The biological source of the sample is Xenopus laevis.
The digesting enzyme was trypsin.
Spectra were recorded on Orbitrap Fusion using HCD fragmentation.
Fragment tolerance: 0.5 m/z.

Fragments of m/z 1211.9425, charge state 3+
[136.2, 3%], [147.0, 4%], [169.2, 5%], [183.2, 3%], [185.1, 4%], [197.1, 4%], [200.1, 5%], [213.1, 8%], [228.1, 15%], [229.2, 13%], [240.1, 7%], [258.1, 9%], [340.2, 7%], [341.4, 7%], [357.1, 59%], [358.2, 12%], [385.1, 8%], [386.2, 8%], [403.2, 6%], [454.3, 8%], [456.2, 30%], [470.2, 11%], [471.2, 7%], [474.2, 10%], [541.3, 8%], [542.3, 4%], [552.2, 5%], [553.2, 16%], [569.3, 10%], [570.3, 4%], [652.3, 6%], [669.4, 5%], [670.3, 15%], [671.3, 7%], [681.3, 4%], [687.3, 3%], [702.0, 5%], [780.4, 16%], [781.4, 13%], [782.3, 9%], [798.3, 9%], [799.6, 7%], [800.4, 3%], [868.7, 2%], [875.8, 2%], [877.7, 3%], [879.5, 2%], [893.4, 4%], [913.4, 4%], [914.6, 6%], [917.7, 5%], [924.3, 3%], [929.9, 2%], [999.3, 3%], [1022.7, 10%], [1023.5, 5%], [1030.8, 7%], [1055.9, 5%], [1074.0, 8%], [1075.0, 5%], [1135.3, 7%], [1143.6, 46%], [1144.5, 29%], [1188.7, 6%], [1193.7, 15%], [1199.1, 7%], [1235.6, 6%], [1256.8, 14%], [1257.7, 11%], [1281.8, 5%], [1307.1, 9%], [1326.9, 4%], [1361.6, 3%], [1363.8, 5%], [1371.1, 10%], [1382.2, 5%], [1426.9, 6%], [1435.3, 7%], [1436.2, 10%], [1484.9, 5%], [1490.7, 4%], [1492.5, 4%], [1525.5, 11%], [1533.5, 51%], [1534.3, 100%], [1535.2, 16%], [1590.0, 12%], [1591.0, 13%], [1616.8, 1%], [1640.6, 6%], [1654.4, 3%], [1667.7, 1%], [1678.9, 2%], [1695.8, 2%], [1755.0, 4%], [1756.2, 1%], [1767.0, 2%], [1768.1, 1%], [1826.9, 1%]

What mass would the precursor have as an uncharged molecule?
It is 3632.806 Da, since (m/z − 1.00728) × 3 gives that value.

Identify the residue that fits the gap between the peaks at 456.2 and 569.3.
The difference is 113.1, which corresponds to leucine or isoleucine (L/I), residue mass 113.1.

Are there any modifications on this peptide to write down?
No reportable modification.

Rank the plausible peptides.
VEQVLPVEQVQVPEPERFELEMDDQPVAQQK
Match confidence: almost certain, 99%

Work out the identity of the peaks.
147.0 (y1+), 403.2 (y3+), 474.2 (y4+), 670.3 (y6+), 798.3 (y7+), 913.4 (y8+), 1143.6 (y19++), 1307.1 (y22++), 1371.1 (y23++), 1435.3 (y24++), 1533.5 (y26++), 1590.0 (y27++), 357.1 (b3+), 456.2 (b4+), 569.3 (b5+), 258.1 (y2-NH3+), 385.1 (y3-H2O+), 780.4 (y7-H2O+), 340.2 (b3-NH3+), 552.2 (b5-NH3+), 541.3 (a5+), 1022.7 (y26+++ or b9+), 358.2 (b3+ 13C), 570.3 (b5+ 13C), 671.3 (y6+ 13C)